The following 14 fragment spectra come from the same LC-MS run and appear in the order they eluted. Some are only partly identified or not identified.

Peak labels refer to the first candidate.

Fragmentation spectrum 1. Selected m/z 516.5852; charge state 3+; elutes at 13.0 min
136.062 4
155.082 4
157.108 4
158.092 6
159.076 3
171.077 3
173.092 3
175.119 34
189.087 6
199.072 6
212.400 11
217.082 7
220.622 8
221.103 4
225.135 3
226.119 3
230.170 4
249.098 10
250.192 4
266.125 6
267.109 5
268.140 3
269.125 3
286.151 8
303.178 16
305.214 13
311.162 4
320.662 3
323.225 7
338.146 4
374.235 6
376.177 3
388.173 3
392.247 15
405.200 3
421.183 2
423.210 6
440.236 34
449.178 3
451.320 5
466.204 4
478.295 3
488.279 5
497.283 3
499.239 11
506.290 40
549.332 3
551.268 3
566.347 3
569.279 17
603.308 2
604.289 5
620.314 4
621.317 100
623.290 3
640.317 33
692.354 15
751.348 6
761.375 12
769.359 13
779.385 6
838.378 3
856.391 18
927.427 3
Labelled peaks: y3 at 440.24, y1 at 175.12, y2 at 303.18, b1 at 392.25, intact tag at 305.21, y3^2+ at 220.62, y2-NH3 at 286.15, y3-NH3 at 423.21, y1-NH3 at 158.09, y1-H2O at 157.11, b7^2+ at 623.29
Peptide: (+304.21)-SVNLM(+15.99)Y(+79.97)HQR, probability 0.85; or (+304.21)-SNVLM(+15.99)Y(+79.97)HQR, probability 0.05
The peaks leave doubt about the order of one residue pair.
PTMs: a TMTpro tag on the N-terminus, oxidation on M5 and phosphorylation on Y6
Formula: C57[13C]7H104N17[15N]2O21PS
Precursor mass error: +3.2 ppm

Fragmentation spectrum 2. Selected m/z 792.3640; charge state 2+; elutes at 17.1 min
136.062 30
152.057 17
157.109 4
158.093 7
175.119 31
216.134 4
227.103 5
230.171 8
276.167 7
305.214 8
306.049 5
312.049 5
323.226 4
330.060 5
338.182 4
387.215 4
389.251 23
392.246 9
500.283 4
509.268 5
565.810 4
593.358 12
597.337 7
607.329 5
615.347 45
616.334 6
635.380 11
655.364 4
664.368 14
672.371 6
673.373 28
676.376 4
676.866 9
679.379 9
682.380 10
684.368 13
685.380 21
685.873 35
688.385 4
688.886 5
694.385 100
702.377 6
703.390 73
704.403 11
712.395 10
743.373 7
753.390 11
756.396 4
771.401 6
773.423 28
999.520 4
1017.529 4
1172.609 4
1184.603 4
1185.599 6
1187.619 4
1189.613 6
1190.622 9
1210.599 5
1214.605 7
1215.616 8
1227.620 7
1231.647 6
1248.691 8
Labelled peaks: y5 at 615.35, y1 at 175.12, y3 at 389.25, y6-H3PO4 at 684.37, b3 at 635.38, b4-H3PO4 at 704.40, b1 at 392.25, intact tag at 305.21, y2 at 276.17, prec-H3PO4^2+ at 743.37, y5-H2O at 597.34, y1-NH3 at 158.09, y1-H2O at 157.11, y4-H2O at 500.28
Peptide: (+304.21)-SSRS(+79.97)S(+79.97)PELTR, probability 0.50; or (+304.21)-SS(+79.97)RSS(+79.97)PELTR, probability 0.40
The peaks do not settle the modification site.

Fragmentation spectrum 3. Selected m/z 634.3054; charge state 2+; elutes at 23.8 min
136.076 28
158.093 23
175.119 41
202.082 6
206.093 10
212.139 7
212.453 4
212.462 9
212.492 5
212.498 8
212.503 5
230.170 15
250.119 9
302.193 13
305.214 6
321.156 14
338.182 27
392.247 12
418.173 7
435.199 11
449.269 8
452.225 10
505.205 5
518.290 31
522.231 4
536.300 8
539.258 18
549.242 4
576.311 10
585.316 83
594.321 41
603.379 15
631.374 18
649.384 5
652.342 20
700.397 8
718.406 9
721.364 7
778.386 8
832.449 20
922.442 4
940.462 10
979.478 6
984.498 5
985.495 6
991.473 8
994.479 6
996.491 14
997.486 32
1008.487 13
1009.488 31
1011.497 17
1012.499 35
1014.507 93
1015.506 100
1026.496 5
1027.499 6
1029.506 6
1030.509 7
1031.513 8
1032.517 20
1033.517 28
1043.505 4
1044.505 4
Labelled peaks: prec-H3PO4^2+ at 585.32, y1 at 175.12, b3-H3PO4 at 518.29, imm. Y at 136.08, y2 at 338.18, y1-NH3 at 158.09, y5 at 652.34, b6-H3PO4 at 832.45, b4-H3PO4 at 631.37, y4 at 539.26, y2-NH3 at 321.16, b1 at 392.25, y3-NH3 at 435.20, y3 at 452.23, b5-H3PO4 at 718.41, b2 at 449.27, y7-H3PO4 at 778.39, y6-H3PO4 at 721.36, intact tag at 305.21, y4-NH3 at 522.23
Peptide: (+304.21)-SGS(+79.97)ISNYR, probability 0.98
PTMs: a TMTpro tag on the N-terminus and phosphorylation on S3
Formula: C44[13C]7H84N13[15N]2O20P
Precursor mass error: +2.5 ppm

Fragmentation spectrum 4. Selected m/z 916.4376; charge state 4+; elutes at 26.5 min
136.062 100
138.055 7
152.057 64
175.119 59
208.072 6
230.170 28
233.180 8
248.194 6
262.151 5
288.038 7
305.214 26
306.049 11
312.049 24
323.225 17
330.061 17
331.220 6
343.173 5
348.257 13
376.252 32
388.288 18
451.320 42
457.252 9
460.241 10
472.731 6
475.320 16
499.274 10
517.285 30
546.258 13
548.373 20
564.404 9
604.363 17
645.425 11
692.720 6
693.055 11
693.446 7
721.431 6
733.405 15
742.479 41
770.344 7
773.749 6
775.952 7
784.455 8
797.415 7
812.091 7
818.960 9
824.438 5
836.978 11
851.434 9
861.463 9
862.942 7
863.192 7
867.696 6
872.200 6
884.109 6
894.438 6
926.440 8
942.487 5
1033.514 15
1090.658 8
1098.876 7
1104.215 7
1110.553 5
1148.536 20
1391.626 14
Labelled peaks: y1 at 175.12, b1 at 376.25, y4 at 517.29, intact tag at 305.21, b8 at 1148.54, b3 at 604.36, b2 at 475.32, b4 at 733.41, b7 at 1033.51, b10 at 1391.63, a1 at 348.26, y4-H2O at 499.27, b5 at 861.46, y9-H2O at 926.44, y2 at 331.22, y9^2+ at 472.73, GER internal at 343.17
Peptide: (+304.21)-AVEEQGDDQDS(+79.97)EK(+304.21)S(+79.97)K(+304.21)PAGSDGERR, probability 0.45; or (+304.21)-AVEEQGDDQDSEK(+304.21)S(+79.97)K(+304.21)PAGS(+79.97)DGERR, probability 0.30; or (+304.21)-AVEEQGDDQDS(+79.97)EK(+304.21)SK(+304.21)PAGS(+79.97)DGERR, probability 0.20
The peaks do not settle the modification site.

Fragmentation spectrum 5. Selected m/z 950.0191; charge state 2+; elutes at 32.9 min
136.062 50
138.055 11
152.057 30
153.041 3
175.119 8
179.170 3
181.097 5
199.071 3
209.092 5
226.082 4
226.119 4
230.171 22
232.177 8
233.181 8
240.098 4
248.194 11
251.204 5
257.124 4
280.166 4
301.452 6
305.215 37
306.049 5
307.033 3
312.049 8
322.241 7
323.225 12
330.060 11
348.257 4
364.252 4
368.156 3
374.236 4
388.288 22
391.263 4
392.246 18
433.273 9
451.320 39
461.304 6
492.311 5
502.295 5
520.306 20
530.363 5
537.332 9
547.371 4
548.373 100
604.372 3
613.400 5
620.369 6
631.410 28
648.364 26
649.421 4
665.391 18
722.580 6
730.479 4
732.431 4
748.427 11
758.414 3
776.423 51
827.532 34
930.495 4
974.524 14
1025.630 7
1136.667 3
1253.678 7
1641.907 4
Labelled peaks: y2 at 548.37, b4 at 776.42, y1 at 451.32, intact tag at 305.22, y5-H3PO4 at 827.53, y3-H3PO4 at 631.41, b3 at 648.36, b2 at 520.31, b1 at 392.25, b6 at 974.52, a4 at 748.43, b9-H3PO4 at 1253.68, y7-H3PO4 at 1025.63, a3 at 620.37, y2-H2O at 530.36, b2-H2O at 502.30, a2 at 492.31, y4-H3PO4 at 730.48, QP internal at 226.12, a1 at 364.25, QQ internal at 257.12, b4-H2O at 758.41
Peptide: (+304.21)-SQQQPTPVT(+79.97)PK(+304.21), probability 0.99
PTMs: a TMTpro tag on the N-terminus, phosphorylation on T9 and a TMTpro tag on K11
Formula: C68[13C]14H138N17[15N]4O27P
Precursor mass error: +4.0 ppm

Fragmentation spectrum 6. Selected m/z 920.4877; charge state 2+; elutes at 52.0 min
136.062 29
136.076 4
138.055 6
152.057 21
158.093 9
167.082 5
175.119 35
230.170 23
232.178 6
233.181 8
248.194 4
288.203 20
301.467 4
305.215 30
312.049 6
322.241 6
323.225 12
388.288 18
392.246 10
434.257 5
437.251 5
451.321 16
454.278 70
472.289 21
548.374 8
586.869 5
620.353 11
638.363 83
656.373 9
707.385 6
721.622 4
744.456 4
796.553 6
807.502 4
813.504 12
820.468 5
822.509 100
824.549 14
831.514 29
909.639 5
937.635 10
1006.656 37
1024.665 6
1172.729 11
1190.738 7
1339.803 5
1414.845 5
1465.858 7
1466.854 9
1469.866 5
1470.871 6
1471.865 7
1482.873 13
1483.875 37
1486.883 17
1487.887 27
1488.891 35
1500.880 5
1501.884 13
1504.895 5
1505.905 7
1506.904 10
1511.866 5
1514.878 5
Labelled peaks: y6-H3PO4 at 638.36, y4-H2O at 454.28, b4-H3PO4 at 1006.66, y1 at 175.12, intact tag at 305.22, y4 at 472.29, y2 at 288.20, b2 at 824.55, b3 at 937.64, b1 at 392.25, y1-NH3 at 158.09, a2 at 796.55, a3 at 909.64
Peptide: (+304.21)-SK(+304.21)LS(+79.97)PS(+79.97)PSLR, probability 0.75; or (+304.21)-SK(+304.21)LS(+79.97)PSPS(+79.97)LR, probability 0.20; or (+304.21)-SK(+304.21)LSPS(+79.97)PS(+79.97)LR, probability 0.05
The peaks do not settle the modification site.

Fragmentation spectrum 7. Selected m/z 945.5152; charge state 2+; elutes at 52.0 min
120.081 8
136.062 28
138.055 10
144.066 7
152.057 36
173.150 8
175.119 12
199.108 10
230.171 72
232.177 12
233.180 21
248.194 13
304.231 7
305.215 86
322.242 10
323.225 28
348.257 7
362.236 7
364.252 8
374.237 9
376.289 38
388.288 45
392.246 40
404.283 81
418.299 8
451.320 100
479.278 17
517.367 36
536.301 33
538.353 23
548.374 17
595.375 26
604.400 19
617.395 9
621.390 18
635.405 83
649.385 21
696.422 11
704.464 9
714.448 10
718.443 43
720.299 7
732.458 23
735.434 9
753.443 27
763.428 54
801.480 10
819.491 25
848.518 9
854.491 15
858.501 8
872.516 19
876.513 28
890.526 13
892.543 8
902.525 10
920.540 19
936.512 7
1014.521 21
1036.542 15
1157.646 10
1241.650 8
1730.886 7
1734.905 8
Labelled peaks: y1 at 451.32, intact tag at 305.22, y3 at 635.41, b1 at 404.28, y4-H3PO4 at 718.44, a1 at 376.29, b2 at 517.37, b5 at 819.49, b4 at 732.46, y2 at 538.35, b3 at 604.40, b6 at 920.54, y6-H3PO4 at 872.52, b6-H2O at 902.53, b9-H3PO4 at 1157.65, b5-H2O at 801.48, b4-H2O at 714.45, a4 at 704.46, y3-H2O at 617.40, a6 at 892.54, prec-H2O^2+ at 936.51
Peptide: (+304.21)-VLSQSTPGT(+79.97)PSK(+304.21), probability 0.85; or (+304.21)-VLSQST(+79.97)PGTPSK(+304.21), probability 0.15
The peaks do not settle the modification site.
PTMs: a TMTpro tag on the N-terminus, phosphorylation on T9 and a TMTpro tag on K12
Formula: C67[13C]14H139N16[15N]4O28P
Precursor mass error: +0.1 ppm

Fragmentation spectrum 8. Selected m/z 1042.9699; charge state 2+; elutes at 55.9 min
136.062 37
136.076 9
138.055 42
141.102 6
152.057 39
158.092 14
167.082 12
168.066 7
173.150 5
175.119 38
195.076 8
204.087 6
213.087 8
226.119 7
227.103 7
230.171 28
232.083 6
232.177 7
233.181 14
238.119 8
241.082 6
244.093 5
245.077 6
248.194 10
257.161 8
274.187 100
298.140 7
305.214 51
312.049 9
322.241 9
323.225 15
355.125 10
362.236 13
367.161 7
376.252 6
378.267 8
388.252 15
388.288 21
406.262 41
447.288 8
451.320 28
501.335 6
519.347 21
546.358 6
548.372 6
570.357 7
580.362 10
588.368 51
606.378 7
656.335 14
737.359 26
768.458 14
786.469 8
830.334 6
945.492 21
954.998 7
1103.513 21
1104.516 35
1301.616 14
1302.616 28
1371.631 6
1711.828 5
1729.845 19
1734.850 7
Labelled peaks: y2 at 274.19, b3-H3PO4 at 588.37, intact tag at 305.21, b1 at 406.26, y1 at 175.12, y6 at 737.36, y10-H3PO4 at 1103.51, b2 at 519.35, y1-NH3 at 158.09, y12-H3PO4 at 1301.62, imm. Y at 136.08, a1 at 378.27, b5-H3PO4 at 786.47, y2-NH3 at 257.16, b2-H2O at 501.34
Peptide: (+304.21)-TLS(+79.97)PTPS(+79.97)AEGYQDVR, probability 0.80; or (+304.21)-TLSPT(+79.97)PS(+79.97)AEGYQDVR, probability 0.15
The peaks do not settle the modification site.

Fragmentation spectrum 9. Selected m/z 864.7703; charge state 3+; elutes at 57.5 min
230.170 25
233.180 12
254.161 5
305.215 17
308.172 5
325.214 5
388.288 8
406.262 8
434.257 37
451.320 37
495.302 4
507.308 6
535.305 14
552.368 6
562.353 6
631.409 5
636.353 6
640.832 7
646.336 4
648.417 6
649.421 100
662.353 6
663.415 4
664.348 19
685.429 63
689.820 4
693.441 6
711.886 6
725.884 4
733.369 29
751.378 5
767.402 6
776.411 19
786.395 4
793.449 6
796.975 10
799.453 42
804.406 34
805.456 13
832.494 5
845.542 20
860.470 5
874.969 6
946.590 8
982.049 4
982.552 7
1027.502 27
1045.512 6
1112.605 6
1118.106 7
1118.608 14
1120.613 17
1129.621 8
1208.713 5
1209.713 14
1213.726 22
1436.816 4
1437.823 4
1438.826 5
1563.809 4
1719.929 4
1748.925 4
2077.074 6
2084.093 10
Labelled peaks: y3 at 649.42, y10^2+ at 685.43, y1 at 451.32, b1 at 434.26, b5-H3PO4 at 804.41, b4-H3PO4 at 733.37, y5 at 845.54, b3 at 664.35, intact tag at 305.22, b2 at 535.31, y13-H3PO4^2+ at 796.98, a1 at 406.26, y6 at 946.59, y2 at 552.37, a3 at 636.35, a2 at 507.31, PR internal at 254.16, y14-H3PO4^2+ at 832.49, y3^2+ at 325.21, y3-H2O at 631.41, b3-H2O at 646.34, b10-H3PO4^2+ at 689.82
Peptide: (+304.21)-ETES(+79.97)APGS(+79.97)PRAVTPVPTK(+304.21), probability 0.99
PTMs: a TMTpro tag on the N-terminus, phosphorylation on S4, phosphorylation on S8 and a TMTpro tag on K18
Formula: C94[13C]14H182N24[15N]4O40P2
Precursor mass error: -0.1 ppm

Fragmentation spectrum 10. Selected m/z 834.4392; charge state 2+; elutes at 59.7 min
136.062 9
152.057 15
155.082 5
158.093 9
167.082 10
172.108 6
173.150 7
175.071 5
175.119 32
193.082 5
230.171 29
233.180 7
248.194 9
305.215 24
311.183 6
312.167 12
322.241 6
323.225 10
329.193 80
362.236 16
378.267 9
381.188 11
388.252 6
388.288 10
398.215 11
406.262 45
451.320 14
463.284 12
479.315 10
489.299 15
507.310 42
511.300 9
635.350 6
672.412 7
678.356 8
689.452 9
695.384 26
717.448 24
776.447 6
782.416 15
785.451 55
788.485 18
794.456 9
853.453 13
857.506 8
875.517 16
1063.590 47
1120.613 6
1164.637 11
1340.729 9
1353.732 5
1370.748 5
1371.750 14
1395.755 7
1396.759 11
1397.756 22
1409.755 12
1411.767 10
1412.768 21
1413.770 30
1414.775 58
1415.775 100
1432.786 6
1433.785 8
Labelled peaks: y3 at 329.19, prec-H3PO4^2+ at 785.45, y11-H3PO4 at 1063.59, b1 at 406.26, b2 at 507.31, y1 at 175.12, y7-H3PO4 at 695.38, b4 at 717.45, intact tag at 305.22, b5 at 788.49, b6 at 875.52, y8-H3PO4 at 782.42, b2-H2O at 489.30, y9-H3PO4 at 853.45, y3-NH3 at 312.17, y12-H3PO4 at 1164.64, y4-H3PO4 at 398.22, a2 at 479.32, a4 at 689.45, y5-H3PO4 at 511.30, a1 at 378.27, y1-NH3 at 158.09, b6-H2O at 857.51, y3-H2O at 311.18, PG internal at 155.08
Peptide: (+304.21)-TTPLASPSLS(+79.97)PGR, probability 0.99
PTMs: a TMTpro tag on the N-terminus and phosphorylation on S10
Formula: C63[13C]7H120N17[15N]2O25P
Precursor mass error: +1.4 ppm

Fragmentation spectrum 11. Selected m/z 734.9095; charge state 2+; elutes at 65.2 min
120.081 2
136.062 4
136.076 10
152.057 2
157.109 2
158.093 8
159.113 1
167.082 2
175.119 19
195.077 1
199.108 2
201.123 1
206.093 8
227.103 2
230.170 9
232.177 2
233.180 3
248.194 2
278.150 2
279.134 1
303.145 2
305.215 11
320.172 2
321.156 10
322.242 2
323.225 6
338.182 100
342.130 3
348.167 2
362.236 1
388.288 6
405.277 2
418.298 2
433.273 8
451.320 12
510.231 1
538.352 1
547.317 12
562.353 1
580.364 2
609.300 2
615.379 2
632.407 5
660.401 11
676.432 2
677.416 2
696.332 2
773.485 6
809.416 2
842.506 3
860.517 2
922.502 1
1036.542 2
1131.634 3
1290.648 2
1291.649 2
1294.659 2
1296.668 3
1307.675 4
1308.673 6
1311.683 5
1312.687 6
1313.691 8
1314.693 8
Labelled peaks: y2 at 338.18, y1 at 175.12, b2 at 547.32, intact tag at 305.22, b3 at 660.40, y2-NH3 at 321.16, imm. Y at 136.08, b1 at 433.27, y1-NH3 at 158.09, b4 at 773.49, a3 at 632.41, b8 at 1131.63, b5-H2O at 842.51, b5 at 860.52, a1 at 405.28, y1-H2O at 157.11, y9 at 1036.54, y7 at 809.42, y6 at 696.33, y2-H2O at 320.17, y5 at 609.30, y4 at 510.23, LS internal at 201.12, y8 at 922.50
Peptide: (+304.21)-QNLLSVGDYR, probability 0.99
PTMs: a TMTpro tag on the N-terminus
Formula: C58[13C]7H106N16[15N]2O20
Precursor mass error: +2.6 ppm

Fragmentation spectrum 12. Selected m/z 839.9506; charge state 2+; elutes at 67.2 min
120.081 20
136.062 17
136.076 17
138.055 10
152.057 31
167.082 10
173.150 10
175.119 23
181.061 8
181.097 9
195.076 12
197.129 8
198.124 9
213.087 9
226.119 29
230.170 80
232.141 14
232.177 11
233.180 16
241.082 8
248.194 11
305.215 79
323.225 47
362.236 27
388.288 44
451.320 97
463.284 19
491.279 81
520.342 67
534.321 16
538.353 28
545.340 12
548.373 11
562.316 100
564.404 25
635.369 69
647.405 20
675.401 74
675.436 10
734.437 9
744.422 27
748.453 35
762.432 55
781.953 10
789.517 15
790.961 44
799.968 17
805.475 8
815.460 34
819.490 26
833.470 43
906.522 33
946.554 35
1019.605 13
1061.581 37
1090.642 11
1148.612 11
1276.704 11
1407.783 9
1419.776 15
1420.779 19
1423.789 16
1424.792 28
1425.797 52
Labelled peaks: b3 at 562.32, y1 at 451.32, b2 at 491.28, intact tag at 305.22, b4 at 675.40, y3-H3PO4 at 635.37, y2-H3PO4 at 520.34, b5 at 762.43, prec-H3PO4^2+ at 790.96, b6 at 833.47, b8 at 1061.58, b7 at 946.55, y4-H3PO4 at 748.45, b6-H2O at 815.46, y6-H3PO4 at 906.52, b5-H2O at 744.42, b1 at 362.24, y5-H3PO4 at 819.49, a4 at 647.41, a2 at 463.28, a3 at 534.32, y7-H3PO4 at 1019.61, y8-H3PO4 at 1090.64, a5 at 734.44, a6 at 805.48
Peptide: (+304.21)-GEALSALDS(+79.97)K(+304.21), probability 0.99
PTMs: a TMTpro tag on the N-terminus, phosphorylation on S9 and a TMTpro tag on K10
Formula: C57[13C]14H122N13[15N]4O26P
Precursor mass error: +1.8 ppm

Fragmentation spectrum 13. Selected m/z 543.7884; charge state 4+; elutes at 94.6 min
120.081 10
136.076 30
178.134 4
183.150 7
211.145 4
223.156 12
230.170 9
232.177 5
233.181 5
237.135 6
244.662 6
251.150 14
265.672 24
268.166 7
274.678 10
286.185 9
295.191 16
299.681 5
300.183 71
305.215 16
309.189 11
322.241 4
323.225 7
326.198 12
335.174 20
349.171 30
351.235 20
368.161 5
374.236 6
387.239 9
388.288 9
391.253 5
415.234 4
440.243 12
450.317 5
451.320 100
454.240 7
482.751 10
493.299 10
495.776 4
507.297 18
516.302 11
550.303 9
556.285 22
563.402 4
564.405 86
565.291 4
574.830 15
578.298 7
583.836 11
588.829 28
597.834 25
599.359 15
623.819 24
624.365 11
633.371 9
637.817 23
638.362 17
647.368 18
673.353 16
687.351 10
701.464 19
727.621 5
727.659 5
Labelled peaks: y1 at 451.32, y2 at 564.41, imm. Y at 136.08, b3-H3PO4^2+ at 349.17, b2-H3PO4^2+ at 265.67, b8-H3PO4^2+ at 637.82, b7-H3PO4^2+ at 556.29, y3^2+ at 351.24, y3 at 701.46, intact tag at 305.22, HL internal at 251.15, HL-CO internal at 223.16, b9-H3PO4^2+ at 687.35, imm. F at 120.08, b6-H3PO4^2+ at 482.75, PL-CO internal at 183.15, b5-H3PO4^2+ at 454.24, PLG internal at 268.17, PLGFY internal at 578.30, VH internal at 237.14, GFY internal at 368.16, PLGF internal at 415.23, PL internal at 211.15
Peptide: (+304.21)-S(+79.97)RS(+79.97)PLGFYVHLK(+304.21), probability 0.98
PTMs: a TMTpro tag on the N-terminus, phosphorylation on S1, phosphorylation on S3 and a TMTpro tag on K12
Formula: C82[13C]14H154N20[15N]4O28P2
Precursor mass error: +2.5 ppm

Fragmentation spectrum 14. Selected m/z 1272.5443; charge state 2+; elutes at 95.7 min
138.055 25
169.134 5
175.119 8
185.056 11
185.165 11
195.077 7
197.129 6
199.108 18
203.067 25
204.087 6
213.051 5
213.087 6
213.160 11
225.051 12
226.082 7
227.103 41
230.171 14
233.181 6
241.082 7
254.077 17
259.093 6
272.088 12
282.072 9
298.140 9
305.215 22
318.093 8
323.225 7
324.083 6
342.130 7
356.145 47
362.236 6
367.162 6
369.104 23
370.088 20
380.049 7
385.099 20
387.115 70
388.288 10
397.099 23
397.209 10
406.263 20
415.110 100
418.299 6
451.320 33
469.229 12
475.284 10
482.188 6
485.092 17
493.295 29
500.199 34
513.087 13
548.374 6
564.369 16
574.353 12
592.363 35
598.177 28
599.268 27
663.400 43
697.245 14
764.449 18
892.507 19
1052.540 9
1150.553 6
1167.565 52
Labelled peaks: PEE internal at 356.15, b4 at 663.40, b3 at 592.36, b2 at 493.30, y5-H3PO4 at 598.18, y2-H3PO4 at 203.07, intact tag at 305.22, b1 at 406.26, b6 at 892.51, b5 at 764.45, y4-H3PO4 at 485.09, a3 at 564.37, y6-H3PO4 at 697.25, PEEI internal at 469.23, b3-H2O at 574.35, b2-H2O at 475.28, y3-H3PO4 at 318.09, DPE internal at 342.13
Peptide: [+304.2071]-TSVATQC[+58.0055]DPEEIIVLS[+79.9663]DS[+79.9663]D, probability 0.90

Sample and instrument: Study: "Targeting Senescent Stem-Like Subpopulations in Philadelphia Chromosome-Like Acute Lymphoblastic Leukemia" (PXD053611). This one is from Mus musculus. Recorded for this sample: run type: fraction series; material: leukemia cells from xenograft; health: CRLF2-rearranged Ph-like B-cell acute lymphoblastic leukemia; treatment: ruxolitinib in vivo; extract: TiO2 phosphopeptide enrichment; mixed channels: ruxolitinib 0, 3, 7, 28, 56 days in two xenograft models; fraction: 9. Protease: trypsin. Peptides were fragmented with HCD and the spectra were recorded on Q Exactive HF.